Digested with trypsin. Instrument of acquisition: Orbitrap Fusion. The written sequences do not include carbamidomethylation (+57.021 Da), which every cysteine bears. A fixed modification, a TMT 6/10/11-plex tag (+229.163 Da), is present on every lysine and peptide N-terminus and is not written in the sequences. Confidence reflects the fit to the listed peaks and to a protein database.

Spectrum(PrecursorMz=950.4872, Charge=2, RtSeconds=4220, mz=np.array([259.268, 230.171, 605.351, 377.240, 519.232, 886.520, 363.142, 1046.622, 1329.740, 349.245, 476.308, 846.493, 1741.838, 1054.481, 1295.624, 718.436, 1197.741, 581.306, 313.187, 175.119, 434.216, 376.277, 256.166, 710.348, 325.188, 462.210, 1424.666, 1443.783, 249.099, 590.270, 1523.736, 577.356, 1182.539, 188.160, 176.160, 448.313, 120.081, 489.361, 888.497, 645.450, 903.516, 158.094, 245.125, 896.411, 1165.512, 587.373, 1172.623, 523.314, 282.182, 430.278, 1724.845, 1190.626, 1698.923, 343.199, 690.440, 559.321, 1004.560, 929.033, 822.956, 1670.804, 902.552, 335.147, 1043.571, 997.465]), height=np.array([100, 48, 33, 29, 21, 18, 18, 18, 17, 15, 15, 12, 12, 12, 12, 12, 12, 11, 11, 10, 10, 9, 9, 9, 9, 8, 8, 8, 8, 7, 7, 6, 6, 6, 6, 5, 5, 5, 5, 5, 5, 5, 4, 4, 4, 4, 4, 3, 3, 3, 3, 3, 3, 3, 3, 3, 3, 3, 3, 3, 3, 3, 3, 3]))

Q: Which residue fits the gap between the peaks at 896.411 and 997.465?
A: Observed 101.054, residue mass 101.048, matched to threonine (T).

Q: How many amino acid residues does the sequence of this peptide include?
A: Peptide length = 15 residues.

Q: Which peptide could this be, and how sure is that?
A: FVELQGTGEEATFSR
Confidence: 99%

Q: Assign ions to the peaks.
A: 175.119 (y(1)) | 581.306 (y(5)) | 710.348 (y(6)) | 896.411 (y(8)) | 997.465 (y(9)) | 1054.481 (y(10)) | 1182.539 (y(11)) | 1295.624 (y(12)) | 1424.666 (y(13)) | 1523.736 (y(14)) | 377.240 (b(1)) | 476.308 (b(2)) | 605.351 (b(3)) | 718.436 (b(4)) | 846.493 (b(5)) | 903.516 (b(6)) | 1004.560 (b(7)) | 1190.626 (b(9)) | 158.094 (y(1)-NH3) | 245.125 (y(2)-NH3) | 519.232 (y(10)-NH3^2) | 1165.512 (y(11)-NH3) | 1043.571 (b(8)-H2O) | 1172.623 (b(9)-H2O) | 349.245 (a(1)) | 448.313 (a(2)) | 577.356 (a(3)) | 690.440 (a(4)) | 120.081 (F immonium) | 230.171 (cleaved tag)

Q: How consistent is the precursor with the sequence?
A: Referenced to the computed m/z of 950.4861, the error is +1.1 ppm.